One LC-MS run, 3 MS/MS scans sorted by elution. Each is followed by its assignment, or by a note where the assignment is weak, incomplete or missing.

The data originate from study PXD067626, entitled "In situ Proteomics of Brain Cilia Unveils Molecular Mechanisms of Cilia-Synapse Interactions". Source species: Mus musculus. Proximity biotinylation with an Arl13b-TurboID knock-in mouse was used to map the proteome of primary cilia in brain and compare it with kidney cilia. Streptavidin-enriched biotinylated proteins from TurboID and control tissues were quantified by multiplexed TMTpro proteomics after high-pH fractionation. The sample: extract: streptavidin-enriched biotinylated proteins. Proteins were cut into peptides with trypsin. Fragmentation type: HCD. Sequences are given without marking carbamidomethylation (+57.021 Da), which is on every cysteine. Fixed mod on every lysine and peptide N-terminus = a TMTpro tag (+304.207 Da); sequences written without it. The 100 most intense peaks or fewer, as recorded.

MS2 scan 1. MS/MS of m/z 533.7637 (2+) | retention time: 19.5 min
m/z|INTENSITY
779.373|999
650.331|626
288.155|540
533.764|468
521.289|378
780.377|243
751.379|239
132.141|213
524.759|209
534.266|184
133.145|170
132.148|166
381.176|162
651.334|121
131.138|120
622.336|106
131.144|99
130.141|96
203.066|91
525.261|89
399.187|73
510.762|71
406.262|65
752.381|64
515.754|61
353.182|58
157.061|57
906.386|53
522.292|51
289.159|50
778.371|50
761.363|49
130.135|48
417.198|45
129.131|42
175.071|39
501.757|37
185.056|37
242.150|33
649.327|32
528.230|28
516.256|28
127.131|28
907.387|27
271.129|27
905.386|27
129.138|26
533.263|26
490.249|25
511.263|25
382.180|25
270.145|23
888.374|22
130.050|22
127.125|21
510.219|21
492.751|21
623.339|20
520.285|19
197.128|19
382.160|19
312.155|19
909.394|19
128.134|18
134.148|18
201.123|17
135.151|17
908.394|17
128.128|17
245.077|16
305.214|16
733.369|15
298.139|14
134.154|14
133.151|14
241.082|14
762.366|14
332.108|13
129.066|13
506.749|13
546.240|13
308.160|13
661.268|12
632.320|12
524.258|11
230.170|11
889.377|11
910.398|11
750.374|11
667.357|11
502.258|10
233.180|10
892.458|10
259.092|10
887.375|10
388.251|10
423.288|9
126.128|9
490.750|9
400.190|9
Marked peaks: 175.071 (y2 +SS(-18.01)), 288.155 (y3 +I), 417.198 (y4 +E), 546.240 (y5 +E), 661.268 (y6 +D), 406.262 (b1 +T), 521.289 (b2 +D), 650.331 (b3 +E), 779.373 (b4 +E), 892.458 (b5 +I), 157.061 (y2-18), 270.145 (y3-18), 399.187 (y4-18), 528.230 (y5-18), 632.320 (b3-18), 761.363 (b4-18), 622.336 (a3), 751.379 (a4), 524.759 (precursor-18(2+)), 533.764 (precursor(2+)), 201.123 (int. IS), 241.082 (int. EE-18), 245.077 (int. DE), 259.092 (int. EE), 305.214 (cleaved tag), 126.128 (reporter ion), 127.125 (reporter ion), 127.131 (reporter ion), 128.128 (reporter ion), 128.134 (reporter ion), 129.131 (reporter ion), 129.138 (reporter ion), 130.135 (reporter ion), 130.141 (reporter ion), 131.138 (reporter ion), 131.144 (reporter ion), 132.141 (reporter ion), 132.148 (reporter ion), 133.145 (reporter ion), 133.151 (reporter ion), 134.148 (reporter ion), 134.154 (reporter ion), 135.151 (reporter ion), 289.159 (y3+i), 400.190 (y4-18+i), 522.292 (b2+i), 525.261 (precursor-18(2+)+i), 534.266 (precursor(2+)+i), 623.339 (a3+i), 651.334 (b3+i), 752.381 (a4+i), 762.366 (b4-18+i), 780.377 (b4+i)
ID: TDEEISS(-18.01) (0.80) / TDEEIS(-18.01)S (0.10)
Localization is not certain.

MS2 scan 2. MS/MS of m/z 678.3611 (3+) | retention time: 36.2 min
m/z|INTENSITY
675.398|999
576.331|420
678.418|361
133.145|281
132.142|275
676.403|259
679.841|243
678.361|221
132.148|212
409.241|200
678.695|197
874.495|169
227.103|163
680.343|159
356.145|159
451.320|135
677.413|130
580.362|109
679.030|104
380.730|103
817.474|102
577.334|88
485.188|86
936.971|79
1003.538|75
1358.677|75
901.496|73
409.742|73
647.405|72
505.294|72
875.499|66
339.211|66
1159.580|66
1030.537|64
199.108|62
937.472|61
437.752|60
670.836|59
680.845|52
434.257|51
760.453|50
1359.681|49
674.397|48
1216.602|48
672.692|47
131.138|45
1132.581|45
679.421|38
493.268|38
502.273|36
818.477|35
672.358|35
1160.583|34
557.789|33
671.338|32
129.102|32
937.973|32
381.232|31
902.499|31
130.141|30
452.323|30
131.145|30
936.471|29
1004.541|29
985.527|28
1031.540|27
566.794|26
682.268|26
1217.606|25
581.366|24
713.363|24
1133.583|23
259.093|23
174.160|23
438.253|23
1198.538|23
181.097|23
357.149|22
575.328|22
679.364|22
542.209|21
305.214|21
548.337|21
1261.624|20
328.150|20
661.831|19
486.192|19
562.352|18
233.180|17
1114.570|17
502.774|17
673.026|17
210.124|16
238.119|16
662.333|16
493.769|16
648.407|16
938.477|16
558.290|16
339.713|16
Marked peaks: no assignments
ID: unidentified

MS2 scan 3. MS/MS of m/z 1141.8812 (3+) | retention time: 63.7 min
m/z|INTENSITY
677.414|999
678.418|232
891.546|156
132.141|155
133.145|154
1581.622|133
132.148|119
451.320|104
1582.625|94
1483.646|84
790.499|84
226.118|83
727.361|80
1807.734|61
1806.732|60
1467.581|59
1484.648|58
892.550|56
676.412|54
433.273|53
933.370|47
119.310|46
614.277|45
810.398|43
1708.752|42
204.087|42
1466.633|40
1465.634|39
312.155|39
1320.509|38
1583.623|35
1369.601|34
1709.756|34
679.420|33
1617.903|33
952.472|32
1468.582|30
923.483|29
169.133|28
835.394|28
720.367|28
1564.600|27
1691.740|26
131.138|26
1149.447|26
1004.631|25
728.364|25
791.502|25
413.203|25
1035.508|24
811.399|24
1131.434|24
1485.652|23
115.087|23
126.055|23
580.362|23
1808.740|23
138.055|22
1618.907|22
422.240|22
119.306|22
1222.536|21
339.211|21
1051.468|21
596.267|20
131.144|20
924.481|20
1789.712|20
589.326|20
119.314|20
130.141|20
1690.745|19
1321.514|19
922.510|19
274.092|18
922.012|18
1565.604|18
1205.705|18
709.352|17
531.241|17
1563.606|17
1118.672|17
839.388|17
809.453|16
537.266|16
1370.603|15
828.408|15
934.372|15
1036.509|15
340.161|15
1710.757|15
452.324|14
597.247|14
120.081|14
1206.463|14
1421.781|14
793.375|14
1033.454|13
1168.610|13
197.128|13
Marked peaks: 451.320 (y1 +K), 580.362 (y2 +E), 677.414 (y3 +P), 339.211 (y3(2+)), 790.499 (y4 +I), 891.546 (y5 +T), 1004.631 (y6 +I), 1118.672 (y7 +N), 1205.705 (y8 +S), 1421.781 (y10 +DT), 1617.903 (y12 +PV), 809.453 (y12(2+)), 922.012 (y14(2+) +PQ), 433.273 (b1 +Q), 933.370 (b5), 1149.447 (b7 +SE), 1206.463 (b8 +G), 1320.509 (b9 +N), 1467.581 (b10 +F), 1581.622 (b11 +N), 1806.732 (b13 +PQ), 589.326 (b3-98), 720.367 (b4-98), 835.394 (b5-98), 1051.468 (b7-98), 1131.434 (b7-18), 1222.536 (b9-98), 1369.601 (b10-98), 1483.646 (b11-98), 1563.606 (b11-18), 1564.600 (b11-17), 1708.752 (b13-98), 1789.712 (b13-17), 169.133 (int. PV-28), 197.128 (int. PV), 226.118 (int. PQ), 312.155 (int. PVD), 340.161 (int. NPQ), 413.203 (int. PVDT), 422.240 (int. PQPV), 537.266 (int. PQPVD), 614.277 (int. PVDTSN), 120.081 (imm F), 130.141 (reporter ion), 131.138 (reporter ion), 131.144 (reporter ion), 132.141 (reporter ion), 132.148 (reporter ion), 133.145 (reporter ion), 452.324 (y1+i), 678.418 (y3+i), 679.420 (y3+2i), 791.502 (y4+i), 892.550 (y5+i), 922.510 (y14(2+)+i), 934.372 (b5+i), 1321.514 (b9+i), 1370.603 (b10-98+i), 1468.582 (b10+i), 1484.648 (b11-98+i), 1485.652 (b11-98+2i), 1565.604 (b11-17+i), 1582.625 (b11+i), 1583.623 (b11+2i), 1618.907 (y12+i), 1709.756 (b13-98+i), 1710.757 (b13-98+2i), 1807.734 (b13+i), 1808.740 (b13+2i)
ID: QSS(+79.97)MDSEGNFNPQPVDTSNITIPEK (0.90) / QS(+79.97)SMDSEGNFNPQPVDTSNITIPEK (0.05)
Localization is not certain.
Modifications: phosphorylation on S3 | Chemical formula: C130[13C]14H230N33[15N]4O54PS | Precursor error: +0.6 ppm | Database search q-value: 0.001 | Order not shown by the fragments: S2-D5, S6-E7, P12-Q13, P14-V15, D16-T17